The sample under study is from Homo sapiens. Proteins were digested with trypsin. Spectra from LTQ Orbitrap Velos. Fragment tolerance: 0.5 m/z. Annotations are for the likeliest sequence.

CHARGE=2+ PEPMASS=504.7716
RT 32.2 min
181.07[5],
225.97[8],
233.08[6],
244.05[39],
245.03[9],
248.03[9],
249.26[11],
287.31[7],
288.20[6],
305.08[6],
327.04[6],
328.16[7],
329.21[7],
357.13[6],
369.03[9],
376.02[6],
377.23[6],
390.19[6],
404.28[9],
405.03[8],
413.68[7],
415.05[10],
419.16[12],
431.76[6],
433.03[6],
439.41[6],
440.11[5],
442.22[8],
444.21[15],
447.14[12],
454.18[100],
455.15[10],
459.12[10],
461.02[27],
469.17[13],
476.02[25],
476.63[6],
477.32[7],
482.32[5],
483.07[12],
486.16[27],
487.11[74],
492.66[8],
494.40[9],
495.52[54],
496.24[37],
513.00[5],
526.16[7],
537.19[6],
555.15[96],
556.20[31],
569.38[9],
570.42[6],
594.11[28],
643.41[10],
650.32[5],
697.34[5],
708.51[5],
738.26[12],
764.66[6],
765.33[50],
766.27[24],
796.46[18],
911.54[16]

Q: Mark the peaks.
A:
mz,ion
244.05,y(2)+
357.13,y(3)+
454.18,y(4)+
569.38,y(5)+
796.46,y(7)+
911.54,y(8)+
327.04,b(3)+
440.11,b(4)+
555.15,b(5)+
765.33,b(7)+
537.19,b(5)-H2O+
495.52,parent-H2O++
455.15,y(4)+ isotope
556.20,b(5)+ isotope
766.27,b(7)+ isotope

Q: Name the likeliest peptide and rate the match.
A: PDNLDPIPK
Posterior probability: 99%

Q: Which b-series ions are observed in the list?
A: b3, b4, b5 and b7.

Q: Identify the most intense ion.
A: Peak at m/z 454.18, assigned y(4)+: the last 4 residues (PIPK), charge 1+.

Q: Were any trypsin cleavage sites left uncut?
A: The peptide contains none.